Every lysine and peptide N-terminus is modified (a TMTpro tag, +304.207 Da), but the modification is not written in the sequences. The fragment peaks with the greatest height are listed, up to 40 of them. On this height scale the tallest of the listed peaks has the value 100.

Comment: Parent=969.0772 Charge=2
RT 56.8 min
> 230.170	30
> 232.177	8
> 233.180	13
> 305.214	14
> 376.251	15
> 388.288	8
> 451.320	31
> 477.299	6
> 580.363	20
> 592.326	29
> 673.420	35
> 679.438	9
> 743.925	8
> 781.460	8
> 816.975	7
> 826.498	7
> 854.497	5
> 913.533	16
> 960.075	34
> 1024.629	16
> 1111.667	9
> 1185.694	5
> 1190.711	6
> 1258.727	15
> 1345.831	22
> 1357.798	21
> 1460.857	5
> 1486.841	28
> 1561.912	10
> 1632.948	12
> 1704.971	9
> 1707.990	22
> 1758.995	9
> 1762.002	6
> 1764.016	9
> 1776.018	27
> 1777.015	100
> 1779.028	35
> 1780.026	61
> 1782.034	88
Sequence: ATDKSFVEK
How sure: 0.99
PTMs: only the fixed ones; Monoisotopic mass: 1936.1451 Da; Precursor mass error: -2.7 ppm; Share of listed intensity explained: 44%; Backbone bonds with an ion: 8 of 8; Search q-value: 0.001; Observed mass: 1936.140 Da; Stretches of unproven order: none
Matched peaks:
mz,ion
305.214,cleaved tag
376.251,b1
451.320,y1
477.299,b2
580.363,y2
592.326,b3
673.420,y6^2+
679.438,y3
743.925,b8^2+
781.460,y8^2+
826.498,y4
913.533,y5
960.075,parent-H2O^2+
1024.629,b4
1111.667,b5
1258.727,b6
1345.831,y6
1357.798,b7
1460.857,y7
1486.841,b8
1561.912,y8

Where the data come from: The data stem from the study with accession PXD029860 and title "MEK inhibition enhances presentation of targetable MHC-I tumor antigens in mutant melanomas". The biological material was derived from Homo sapiens. Proteins were subjected to digestion with trypsin. Measured on Orbitrap Exploris 480 (HCD).